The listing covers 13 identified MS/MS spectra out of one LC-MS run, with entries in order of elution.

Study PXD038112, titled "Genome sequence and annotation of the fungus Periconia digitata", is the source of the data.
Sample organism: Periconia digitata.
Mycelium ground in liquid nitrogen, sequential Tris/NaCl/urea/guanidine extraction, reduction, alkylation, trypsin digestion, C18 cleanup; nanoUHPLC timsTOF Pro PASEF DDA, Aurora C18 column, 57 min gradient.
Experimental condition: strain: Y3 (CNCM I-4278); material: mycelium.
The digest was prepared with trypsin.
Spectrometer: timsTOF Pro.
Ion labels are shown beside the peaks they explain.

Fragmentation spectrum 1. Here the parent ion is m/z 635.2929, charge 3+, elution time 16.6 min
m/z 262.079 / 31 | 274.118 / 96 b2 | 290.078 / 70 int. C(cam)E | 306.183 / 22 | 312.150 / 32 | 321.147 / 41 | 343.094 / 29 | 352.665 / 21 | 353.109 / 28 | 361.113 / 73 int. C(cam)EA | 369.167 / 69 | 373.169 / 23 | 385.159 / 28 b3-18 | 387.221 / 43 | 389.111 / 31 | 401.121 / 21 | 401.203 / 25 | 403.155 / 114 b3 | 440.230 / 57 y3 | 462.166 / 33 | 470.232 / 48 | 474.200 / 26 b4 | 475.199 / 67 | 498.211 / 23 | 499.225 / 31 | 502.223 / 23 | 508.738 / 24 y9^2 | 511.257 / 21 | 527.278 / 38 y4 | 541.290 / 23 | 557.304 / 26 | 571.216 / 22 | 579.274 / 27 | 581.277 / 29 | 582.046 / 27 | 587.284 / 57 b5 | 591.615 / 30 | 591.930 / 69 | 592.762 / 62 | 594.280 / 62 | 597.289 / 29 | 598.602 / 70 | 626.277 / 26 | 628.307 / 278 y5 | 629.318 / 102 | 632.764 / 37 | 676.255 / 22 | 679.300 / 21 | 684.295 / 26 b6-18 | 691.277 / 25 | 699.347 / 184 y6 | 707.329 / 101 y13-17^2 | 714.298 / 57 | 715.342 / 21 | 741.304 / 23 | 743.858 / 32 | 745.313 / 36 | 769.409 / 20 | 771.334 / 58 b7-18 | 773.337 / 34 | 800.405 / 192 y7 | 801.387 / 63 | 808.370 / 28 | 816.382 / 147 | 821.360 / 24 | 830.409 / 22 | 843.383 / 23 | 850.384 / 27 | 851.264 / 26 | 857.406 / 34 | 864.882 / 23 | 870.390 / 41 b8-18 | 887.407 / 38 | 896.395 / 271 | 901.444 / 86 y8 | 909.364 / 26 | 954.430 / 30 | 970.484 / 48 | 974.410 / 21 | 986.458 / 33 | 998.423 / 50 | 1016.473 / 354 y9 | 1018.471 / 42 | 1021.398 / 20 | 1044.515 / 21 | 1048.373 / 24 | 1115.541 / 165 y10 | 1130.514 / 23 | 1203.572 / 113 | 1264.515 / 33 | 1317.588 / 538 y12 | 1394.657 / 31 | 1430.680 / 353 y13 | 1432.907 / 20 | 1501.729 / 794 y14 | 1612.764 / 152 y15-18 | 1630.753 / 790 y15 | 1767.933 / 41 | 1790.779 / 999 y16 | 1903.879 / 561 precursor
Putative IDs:
1. IC(cam)EAIDSVDTTATSHQR (secure)

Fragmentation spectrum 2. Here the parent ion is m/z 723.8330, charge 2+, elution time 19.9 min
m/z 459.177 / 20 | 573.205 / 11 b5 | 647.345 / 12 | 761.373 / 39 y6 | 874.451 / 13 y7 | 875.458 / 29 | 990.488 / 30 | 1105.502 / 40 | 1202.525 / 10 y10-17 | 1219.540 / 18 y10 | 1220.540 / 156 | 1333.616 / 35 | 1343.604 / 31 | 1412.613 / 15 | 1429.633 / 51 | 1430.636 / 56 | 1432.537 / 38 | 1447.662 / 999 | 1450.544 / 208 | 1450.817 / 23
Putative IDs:
1. NLDDDIDDDKLR (probable)

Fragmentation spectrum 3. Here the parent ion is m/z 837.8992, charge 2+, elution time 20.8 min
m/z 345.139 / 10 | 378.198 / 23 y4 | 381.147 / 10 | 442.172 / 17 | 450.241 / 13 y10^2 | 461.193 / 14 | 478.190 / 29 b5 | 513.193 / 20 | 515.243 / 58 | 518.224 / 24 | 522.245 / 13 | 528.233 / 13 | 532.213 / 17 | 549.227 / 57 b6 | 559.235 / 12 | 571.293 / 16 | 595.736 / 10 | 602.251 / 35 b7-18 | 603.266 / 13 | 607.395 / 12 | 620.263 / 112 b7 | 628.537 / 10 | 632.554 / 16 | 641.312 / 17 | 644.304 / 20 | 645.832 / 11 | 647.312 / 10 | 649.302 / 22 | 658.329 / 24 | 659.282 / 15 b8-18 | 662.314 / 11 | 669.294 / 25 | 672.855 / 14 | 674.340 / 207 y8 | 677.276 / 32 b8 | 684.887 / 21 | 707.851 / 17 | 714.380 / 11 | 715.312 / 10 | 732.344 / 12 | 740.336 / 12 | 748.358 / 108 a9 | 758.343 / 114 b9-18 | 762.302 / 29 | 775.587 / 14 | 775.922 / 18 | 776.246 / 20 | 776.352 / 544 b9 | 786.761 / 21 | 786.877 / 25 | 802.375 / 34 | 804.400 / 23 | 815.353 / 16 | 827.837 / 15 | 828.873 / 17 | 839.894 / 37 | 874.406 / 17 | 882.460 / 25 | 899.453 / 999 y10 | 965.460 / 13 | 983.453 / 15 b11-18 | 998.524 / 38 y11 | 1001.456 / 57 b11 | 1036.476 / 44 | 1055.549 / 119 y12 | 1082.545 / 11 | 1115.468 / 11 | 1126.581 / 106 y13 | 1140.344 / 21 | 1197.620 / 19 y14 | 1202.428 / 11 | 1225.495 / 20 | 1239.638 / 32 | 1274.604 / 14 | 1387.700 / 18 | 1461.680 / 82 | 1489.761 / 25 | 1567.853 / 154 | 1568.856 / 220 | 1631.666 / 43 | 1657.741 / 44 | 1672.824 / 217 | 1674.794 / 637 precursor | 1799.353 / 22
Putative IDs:
1. GGFTDAAGVPQPGAASGSK (probable)

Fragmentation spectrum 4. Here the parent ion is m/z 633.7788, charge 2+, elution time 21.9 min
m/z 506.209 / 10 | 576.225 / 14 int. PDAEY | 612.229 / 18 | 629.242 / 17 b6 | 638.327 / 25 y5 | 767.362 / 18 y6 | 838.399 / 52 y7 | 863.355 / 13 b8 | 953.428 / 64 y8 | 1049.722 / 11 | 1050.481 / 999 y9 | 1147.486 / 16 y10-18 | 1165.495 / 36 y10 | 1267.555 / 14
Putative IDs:
1. TDPDAEYAAWK (secure)

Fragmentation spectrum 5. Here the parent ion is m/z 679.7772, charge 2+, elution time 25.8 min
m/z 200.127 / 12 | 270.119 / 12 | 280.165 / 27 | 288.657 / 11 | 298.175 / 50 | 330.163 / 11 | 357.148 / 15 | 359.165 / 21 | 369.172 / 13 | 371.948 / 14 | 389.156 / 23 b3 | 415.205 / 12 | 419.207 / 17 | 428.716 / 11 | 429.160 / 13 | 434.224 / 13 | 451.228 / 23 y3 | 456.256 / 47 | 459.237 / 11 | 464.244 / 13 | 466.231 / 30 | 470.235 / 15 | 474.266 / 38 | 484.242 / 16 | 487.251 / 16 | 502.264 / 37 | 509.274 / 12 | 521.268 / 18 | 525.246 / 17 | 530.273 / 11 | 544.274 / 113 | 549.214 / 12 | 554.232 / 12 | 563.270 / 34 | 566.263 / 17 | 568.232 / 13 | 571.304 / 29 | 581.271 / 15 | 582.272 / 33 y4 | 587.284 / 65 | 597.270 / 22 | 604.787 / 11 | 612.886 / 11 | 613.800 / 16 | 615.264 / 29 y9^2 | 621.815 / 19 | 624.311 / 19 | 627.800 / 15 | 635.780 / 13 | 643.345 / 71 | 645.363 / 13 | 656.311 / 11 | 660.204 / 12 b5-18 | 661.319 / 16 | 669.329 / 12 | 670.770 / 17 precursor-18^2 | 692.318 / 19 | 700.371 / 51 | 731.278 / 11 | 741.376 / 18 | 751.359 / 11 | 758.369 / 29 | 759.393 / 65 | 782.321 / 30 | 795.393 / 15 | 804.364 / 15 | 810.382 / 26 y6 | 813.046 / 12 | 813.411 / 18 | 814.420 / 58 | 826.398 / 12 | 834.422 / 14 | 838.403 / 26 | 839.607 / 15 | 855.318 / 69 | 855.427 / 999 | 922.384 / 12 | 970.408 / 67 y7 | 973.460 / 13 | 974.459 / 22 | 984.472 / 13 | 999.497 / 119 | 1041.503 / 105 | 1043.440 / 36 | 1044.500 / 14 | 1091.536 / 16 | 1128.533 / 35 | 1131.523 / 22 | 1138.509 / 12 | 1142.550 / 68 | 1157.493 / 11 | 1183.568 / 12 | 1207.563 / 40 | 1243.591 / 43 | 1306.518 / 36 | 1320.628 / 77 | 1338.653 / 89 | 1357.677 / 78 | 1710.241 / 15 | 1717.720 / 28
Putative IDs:
1. EQMC(cam)EVMFER (probable)

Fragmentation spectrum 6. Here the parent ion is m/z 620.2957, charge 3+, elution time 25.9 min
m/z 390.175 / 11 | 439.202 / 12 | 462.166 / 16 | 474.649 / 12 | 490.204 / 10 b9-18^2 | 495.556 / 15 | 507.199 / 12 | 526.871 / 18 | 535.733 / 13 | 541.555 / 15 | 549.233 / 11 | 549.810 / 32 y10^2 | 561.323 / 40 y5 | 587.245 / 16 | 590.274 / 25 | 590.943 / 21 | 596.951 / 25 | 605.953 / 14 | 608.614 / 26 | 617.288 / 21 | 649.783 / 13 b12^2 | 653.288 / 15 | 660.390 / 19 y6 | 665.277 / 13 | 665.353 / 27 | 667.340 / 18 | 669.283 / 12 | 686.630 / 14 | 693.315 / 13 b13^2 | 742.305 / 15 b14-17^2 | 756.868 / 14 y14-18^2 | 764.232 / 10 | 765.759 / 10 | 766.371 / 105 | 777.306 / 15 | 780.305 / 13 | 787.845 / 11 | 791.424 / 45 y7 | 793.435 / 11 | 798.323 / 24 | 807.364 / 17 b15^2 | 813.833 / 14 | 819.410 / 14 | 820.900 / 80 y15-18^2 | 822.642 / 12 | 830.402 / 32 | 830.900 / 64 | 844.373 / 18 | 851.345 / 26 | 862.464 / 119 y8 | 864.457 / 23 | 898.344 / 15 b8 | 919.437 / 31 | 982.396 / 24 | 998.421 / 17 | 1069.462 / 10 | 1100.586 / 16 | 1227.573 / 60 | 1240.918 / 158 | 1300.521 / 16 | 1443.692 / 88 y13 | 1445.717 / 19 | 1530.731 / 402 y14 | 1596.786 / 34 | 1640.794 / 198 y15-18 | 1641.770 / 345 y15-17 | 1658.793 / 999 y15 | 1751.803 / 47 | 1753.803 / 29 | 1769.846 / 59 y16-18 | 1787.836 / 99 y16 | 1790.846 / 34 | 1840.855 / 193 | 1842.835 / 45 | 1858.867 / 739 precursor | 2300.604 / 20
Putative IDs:
1. AEQSDTEHVAMVSDLVK (secure)

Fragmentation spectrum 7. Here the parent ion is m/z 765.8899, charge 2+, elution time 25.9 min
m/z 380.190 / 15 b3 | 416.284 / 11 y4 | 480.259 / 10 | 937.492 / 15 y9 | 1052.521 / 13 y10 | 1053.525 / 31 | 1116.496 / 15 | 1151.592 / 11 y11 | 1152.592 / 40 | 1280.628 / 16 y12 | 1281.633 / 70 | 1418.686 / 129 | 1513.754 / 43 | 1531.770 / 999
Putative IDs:
1. IHEVDSTFADVGIK (probable)

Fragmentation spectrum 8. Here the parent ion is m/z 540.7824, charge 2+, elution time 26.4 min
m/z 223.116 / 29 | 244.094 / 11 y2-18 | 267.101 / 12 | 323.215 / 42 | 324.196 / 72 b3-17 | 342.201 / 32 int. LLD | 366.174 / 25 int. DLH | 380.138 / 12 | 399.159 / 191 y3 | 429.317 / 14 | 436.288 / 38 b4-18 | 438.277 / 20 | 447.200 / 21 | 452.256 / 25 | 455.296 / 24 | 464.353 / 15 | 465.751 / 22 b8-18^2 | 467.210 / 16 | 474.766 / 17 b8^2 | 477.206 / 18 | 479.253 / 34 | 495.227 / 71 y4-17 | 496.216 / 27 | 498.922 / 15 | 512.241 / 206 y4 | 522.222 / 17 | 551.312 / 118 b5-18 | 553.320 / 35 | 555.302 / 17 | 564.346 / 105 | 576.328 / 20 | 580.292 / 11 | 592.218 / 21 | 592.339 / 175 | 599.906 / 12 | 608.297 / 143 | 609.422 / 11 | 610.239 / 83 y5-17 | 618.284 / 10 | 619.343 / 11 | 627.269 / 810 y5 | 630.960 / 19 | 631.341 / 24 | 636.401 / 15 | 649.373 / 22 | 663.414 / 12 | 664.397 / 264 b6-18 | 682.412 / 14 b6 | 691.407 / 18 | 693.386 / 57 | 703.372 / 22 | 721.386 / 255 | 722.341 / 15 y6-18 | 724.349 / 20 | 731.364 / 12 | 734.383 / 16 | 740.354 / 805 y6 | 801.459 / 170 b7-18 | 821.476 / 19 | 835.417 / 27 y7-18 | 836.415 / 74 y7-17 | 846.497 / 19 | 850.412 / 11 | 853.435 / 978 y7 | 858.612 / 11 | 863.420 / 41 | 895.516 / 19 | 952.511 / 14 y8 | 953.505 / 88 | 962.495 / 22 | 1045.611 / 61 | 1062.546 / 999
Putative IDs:
1. QVLLDLHEN (secure)

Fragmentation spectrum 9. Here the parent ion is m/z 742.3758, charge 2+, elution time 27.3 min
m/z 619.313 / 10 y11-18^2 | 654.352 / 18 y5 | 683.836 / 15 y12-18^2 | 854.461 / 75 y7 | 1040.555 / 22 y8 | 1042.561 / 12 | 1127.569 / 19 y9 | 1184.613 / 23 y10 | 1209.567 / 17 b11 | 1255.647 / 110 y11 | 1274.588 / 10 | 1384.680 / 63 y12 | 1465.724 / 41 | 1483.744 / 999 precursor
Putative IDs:
1. VEAGSWLSHLEQK (secure)

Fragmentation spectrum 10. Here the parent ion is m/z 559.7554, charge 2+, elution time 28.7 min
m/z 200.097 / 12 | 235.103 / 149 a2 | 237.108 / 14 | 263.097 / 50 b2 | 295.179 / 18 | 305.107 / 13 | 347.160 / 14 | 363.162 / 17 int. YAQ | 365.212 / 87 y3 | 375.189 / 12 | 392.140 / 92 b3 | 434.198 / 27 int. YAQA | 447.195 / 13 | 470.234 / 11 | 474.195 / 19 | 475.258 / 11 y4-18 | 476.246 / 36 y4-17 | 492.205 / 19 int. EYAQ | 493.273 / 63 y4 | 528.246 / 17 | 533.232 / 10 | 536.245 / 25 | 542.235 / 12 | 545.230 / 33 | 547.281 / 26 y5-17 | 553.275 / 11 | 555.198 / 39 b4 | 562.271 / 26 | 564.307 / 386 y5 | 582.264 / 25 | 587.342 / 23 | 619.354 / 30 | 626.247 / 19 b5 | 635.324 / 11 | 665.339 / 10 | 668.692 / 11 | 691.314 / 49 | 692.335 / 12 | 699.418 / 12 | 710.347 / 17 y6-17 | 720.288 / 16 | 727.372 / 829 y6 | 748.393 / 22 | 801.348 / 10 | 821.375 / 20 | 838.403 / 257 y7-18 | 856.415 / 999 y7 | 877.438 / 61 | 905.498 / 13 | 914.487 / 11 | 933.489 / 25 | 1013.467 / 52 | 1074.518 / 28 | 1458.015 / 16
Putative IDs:
1. DFEYAQAFK (secure)

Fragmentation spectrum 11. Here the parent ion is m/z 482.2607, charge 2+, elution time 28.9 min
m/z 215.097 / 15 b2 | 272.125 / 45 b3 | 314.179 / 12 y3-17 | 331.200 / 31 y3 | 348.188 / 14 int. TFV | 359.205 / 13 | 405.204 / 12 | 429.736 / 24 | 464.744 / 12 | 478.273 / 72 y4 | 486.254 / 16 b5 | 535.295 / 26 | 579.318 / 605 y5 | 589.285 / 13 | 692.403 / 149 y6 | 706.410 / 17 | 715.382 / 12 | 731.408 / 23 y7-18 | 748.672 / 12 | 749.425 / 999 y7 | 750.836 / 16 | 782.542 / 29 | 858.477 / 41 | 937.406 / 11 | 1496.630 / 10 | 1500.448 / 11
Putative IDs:
1. DVGITFVGR (secure)

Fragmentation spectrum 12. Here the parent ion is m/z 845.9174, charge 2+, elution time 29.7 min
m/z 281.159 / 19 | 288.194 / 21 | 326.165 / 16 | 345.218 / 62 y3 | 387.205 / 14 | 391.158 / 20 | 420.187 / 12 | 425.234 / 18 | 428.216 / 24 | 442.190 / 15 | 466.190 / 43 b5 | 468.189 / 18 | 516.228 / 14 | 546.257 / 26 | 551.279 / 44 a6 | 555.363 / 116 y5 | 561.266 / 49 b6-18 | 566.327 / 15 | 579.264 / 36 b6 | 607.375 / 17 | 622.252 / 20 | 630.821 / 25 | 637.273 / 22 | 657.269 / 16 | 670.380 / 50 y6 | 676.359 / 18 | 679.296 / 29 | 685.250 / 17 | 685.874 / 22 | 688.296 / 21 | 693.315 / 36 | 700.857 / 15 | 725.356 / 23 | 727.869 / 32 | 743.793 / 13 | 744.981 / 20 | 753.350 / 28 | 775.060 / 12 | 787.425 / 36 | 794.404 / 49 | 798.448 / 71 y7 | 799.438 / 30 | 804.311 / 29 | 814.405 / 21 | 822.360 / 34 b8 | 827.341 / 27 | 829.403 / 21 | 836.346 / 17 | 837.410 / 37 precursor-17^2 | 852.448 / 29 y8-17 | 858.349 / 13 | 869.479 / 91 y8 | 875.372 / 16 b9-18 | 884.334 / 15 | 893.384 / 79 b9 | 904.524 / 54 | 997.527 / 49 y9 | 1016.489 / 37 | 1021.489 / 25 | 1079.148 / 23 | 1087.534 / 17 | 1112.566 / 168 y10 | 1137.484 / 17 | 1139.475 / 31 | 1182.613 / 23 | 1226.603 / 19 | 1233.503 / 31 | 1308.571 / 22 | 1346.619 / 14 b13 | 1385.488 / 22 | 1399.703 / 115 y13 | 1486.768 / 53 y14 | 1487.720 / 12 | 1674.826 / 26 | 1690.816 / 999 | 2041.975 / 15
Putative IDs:
1. GFSSSIDQAQDPIGLR (secure)

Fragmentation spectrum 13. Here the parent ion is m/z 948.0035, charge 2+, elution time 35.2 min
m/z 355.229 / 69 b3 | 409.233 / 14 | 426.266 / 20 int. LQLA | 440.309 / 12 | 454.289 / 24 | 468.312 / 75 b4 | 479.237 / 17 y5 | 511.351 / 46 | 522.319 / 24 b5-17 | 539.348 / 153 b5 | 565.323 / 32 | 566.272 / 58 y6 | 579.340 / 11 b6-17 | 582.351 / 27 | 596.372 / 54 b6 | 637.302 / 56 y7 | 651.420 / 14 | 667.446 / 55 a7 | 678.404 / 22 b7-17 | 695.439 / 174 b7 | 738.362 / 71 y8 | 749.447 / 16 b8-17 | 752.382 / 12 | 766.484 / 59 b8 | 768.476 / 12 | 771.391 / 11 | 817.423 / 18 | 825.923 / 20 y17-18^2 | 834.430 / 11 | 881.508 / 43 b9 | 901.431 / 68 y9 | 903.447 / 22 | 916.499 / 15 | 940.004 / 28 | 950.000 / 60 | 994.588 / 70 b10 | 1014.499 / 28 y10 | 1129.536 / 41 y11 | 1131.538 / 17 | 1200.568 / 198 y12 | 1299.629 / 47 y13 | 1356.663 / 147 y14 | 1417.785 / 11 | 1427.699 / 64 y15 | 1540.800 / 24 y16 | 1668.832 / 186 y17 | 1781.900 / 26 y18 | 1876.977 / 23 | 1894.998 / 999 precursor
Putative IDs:
1. LLQLAGVADIYTASSGSTK (secure)